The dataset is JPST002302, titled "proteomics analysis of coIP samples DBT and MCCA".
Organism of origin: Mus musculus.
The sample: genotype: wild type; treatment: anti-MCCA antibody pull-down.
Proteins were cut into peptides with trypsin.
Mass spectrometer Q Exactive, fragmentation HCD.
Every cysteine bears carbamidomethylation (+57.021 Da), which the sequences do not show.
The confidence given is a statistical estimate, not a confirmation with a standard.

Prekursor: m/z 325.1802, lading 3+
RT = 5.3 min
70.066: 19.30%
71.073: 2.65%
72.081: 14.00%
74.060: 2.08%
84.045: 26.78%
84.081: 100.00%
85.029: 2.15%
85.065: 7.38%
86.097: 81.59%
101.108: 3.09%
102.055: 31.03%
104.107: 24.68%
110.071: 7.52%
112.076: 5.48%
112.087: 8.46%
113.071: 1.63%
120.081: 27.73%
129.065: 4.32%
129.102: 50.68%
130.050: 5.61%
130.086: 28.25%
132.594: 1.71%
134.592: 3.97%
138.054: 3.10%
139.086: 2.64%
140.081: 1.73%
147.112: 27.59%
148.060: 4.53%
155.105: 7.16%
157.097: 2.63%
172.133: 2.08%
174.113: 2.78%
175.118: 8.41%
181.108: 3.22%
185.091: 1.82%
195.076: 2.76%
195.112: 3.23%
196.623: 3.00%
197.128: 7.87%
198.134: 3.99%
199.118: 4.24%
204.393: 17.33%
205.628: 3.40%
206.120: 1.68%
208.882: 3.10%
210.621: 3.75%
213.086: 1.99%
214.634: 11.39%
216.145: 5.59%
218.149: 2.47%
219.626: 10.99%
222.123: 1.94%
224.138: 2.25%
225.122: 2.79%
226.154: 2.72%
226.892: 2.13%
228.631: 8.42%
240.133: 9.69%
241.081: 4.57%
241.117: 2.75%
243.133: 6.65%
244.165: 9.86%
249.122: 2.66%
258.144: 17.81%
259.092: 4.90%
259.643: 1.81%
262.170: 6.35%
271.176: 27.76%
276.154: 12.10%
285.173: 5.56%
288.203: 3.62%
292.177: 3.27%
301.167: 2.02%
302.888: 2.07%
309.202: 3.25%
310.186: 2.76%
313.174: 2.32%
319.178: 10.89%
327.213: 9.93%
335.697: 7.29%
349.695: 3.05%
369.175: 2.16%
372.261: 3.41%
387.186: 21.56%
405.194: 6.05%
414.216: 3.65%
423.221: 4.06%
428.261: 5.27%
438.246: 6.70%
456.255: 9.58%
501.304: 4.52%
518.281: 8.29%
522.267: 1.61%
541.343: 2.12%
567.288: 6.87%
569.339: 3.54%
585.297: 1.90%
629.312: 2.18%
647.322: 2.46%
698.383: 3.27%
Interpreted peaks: 147.112 [y1 +K] | 74.060 [y1^2+] | 276.154 [y2 +E] | 518.281 [y4 +EL] | 259.643 [y4^2+] | 647.322 [y5 +E] | 327.213 [b3 +ARV] | 456.255 [b4 +E] | 228.631 [b4^2+] | 585.297 [b5 +E] | 698.383 [b6 +L] | 349.695 [b6^2+] | 414.216 [b7^2+ +E] | 129.102 [y1-H2O] | 130.086 [y1-NH3] | 258.144 [y2-H2O] | 629.312 [y5-H2O] | 309.202 [b3-H2O] | 310.186 [b3-NH3] | 155.105 [b3-H2O^2+] | 438.246 [b4-H2O] | 219.626 [b4-H2O^2+] | 567.288 [b5-H2O] | 428.261 [a4] | 319.178 [precursor-H2O^3+] | 72.081 [imm(V)] | 84.045 [imm(E-H2O)] | 84.081 [imm(K-NH3)] | 86.097 [imm(L/I)] | 101.108 [imm(K)] | 102.055 [imm(E)] | 112.087 [imm(R-NH3)]
Peptide matches:
* ARVEELEK | very likely
PTMs: none | Molecular formula: C41H72N12O15 | Precursor error: -5.4 ppm | Explained intensity: 57% | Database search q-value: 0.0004 | Protein match: Collagen alpha-1(XVII) chain (Col17a1, Q07563) | Position in protein: 506-513 | Species: Mus musculus